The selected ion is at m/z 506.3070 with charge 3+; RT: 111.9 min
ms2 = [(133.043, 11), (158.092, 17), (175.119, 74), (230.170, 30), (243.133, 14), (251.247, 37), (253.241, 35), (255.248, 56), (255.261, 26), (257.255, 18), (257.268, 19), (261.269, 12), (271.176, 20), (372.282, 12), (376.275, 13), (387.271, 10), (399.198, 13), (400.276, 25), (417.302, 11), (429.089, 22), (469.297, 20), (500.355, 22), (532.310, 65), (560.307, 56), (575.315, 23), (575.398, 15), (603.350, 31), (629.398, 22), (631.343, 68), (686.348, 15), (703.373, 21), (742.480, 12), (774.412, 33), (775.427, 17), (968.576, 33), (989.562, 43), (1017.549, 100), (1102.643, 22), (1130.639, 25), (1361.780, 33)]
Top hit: [TMT6plex]-YRPELELVLR, 0.99
Calculated mass: 1515.8976 Da
Mass error: +1.0 ppm
Cleavages seen: 6 of 9
Measured neutral mass: 1515.899 Da
Explained peaks:
158.092  y1-NH3+
175.119  y1+
230.170  intact tag
271.176  y2-NH3+
387.271  y3+
500.355  y4+
532.310  b2-NH3+
629.398  y5+
742.480  y6+
775.427  b4+
968.576  y8+
989.562  a6+
1017.549  b6+
1102.643  a7+
1130.639  b7+
Likely also present: [TMT6plex]-GLC[Carbamidomethyl]AIAQAESLR (3+, m/z 506.62): b2+ 400.276, b3+ 560.307, y5+ 575.315, b4+ 631.343, y6+ 703.373, y7+ 774.412

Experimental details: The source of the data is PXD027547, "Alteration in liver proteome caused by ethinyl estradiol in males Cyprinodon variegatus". Organism of origin: Cyprinodon variegatus. Sample details: run type: fraction series; material: liver; sex: male; TMT mix: 5 ethinyl estradiol 100 ng/L pools and 5 solvent control (DMSO) pools; time: 7 days exposure. Digestion of the proteins employed trypsin. These spectra were measured on LTQ Orbitrap Elite.